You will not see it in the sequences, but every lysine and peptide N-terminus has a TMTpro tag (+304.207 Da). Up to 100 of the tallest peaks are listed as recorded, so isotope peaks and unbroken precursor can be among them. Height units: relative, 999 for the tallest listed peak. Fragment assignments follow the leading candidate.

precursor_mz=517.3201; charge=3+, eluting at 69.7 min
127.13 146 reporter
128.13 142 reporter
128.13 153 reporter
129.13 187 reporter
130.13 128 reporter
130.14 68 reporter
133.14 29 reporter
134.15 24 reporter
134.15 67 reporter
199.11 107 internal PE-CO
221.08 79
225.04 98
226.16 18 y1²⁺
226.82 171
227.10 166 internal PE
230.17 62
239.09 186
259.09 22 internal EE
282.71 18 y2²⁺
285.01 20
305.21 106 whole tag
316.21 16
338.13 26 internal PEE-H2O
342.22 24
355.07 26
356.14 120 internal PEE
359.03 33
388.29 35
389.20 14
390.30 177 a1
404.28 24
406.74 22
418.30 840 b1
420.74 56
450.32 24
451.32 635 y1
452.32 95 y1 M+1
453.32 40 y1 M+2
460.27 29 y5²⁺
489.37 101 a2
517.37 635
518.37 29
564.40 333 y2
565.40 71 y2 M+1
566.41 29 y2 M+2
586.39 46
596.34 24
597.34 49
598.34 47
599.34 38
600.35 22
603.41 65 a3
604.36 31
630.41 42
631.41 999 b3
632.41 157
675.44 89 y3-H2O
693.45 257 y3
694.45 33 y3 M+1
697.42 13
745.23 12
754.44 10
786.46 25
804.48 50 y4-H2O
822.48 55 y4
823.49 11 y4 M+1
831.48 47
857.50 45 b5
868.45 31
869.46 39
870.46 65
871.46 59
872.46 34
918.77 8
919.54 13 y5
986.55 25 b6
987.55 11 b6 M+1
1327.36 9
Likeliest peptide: LVNPEELK, 0.99
Modified residues: only the fixed ones; Molecular formula: C58[13C]14H122N12[15N]4O20; Theoretical neutral mass: 1548.9372 Da; Mass error: +0.8 ppm; Intensity explained: 70%; Bond coverage: 6 of 7; Precursor neutral mass: 1548.938 Da; Residues whose order the peaks leave open: V2-N3

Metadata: Protease for the digest: trypsin. The instrument was Orbitrap Fusion Lumos.